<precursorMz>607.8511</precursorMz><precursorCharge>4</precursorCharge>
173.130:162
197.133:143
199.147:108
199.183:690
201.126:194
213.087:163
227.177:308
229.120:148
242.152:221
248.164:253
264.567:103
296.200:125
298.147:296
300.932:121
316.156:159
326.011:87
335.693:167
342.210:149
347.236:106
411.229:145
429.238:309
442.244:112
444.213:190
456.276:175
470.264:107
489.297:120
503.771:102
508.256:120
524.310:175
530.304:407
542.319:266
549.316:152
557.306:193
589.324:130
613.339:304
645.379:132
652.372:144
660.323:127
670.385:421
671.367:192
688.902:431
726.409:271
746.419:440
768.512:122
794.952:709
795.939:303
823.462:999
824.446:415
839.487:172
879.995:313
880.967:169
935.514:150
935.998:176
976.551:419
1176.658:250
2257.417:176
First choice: LLDSLQLGPDSLTVHLIHEVTK, firm, 99%
PTMs: none; Calculated mass: 2427.3373 Da; Matched intensity: 69%; Backbone bonds with an ion: 17 of 21; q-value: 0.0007; Source protein: Neutral alpha-glucosidase AB (GANAB, Q14697); Organism: Homo sapiens; Observed mass: 2427.375 Da; Termini: one end was not made by the enzyme
Ions assigned:
173.130:162 "internal-SL-CO"
197.133:143 "unknown"
199.147:108 "unknown"
199.183:690 "a2"
201.126:194 "internal-SL"
213.087:163 "internal-PD"
227.177:308 "b2"
229.120:148 "internal-LD"
242.152:221 "internal-LQ"
248.164:253 "y2"
264.567:103 "unknown"
296.200:125 "unknown"
298.147:296 "unknown"
300.932:121 "unknown"
316.156:159 "unknown"
326.011:87 "unknown"
335.693:167 "unknown"
342.210:149 "b3"
347.236:106 "y3"
411.229:145 "b4-H2O"
429.238:309 "b4"
442.244:112 "unknown"
444.213:190 "internal-DSLQ"
456.276:175 "unknown"
470.264:107 "unknown"
489.297:120 "unknown"
503.771:102 "unknown"
508.256:120 "unknown"
524.310:175 "b5-H2O"
530.304:407 "y14³⁺"
542.319:266 "b5"
549.316:152 "y15³⁺"
557.306:193 "unknown"
589.324:130 "unknown"
613.339:304 "y5"
645.379:132 "y11²⁺"
652.372:144 "b6-H2O"
660.323:127 "unknown"
670.385:421 "b6"
671.367:192 "unknown"
688.902:431 "y12²⁺"
726.409:271 "y6"
746.419:440 "y13²⁺"
768.512:122 "unknown"
794.952:709 "y14²⁺"
795.939:303 "unknown"
823.462:999 "y15²⁺"
824.446:415 "unknown"
839.487:172 "y7"
879.995:313 "y16²⁺"
880.967:169 "unknown"
935.514:150 "y17-NH3²⁺"
935.998:176 "unknown"
976.551:419 "y8"
1176.658:250 "y10"
2257.417:176 "unknown"

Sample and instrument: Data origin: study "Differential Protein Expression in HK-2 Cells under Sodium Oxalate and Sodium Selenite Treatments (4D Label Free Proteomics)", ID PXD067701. Species sampled: Homo sapiens. Conditions of this sample: strain: HK-2; material: cells; treatment: sodium oxalate. Proteolysis was carried out with trypsin. Spectra from Q Exactive, fragmentation method HCD.